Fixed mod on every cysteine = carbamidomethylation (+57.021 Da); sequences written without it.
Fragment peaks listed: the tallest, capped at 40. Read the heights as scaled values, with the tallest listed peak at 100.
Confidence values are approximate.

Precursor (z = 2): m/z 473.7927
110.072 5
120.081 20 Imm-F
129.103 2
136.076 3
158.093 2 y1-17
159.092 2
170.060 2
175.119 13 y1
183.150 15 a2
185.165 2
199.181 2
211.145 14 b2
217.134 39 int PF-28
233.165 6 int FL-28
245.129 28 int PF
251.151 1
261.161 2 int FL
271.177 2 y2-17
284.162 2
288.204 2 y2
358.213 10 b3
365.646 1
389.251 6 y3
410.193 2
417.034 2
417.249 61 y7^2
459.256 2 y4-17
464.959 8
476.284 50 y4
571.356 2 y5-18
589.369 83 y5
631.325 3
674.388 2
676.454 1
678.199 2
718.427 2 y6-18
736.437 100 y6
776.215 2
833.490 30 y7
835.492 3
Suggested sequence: LPFLSTLR [99%]
Molecular formula: C45H75N11O11
Matched intensity: 92%
Cleavages seen: 7 of 7
Precursor neutral mass: 945.571 Da

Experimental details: Source organism: Homo sapiens. How were the ions fragmented? By HCD.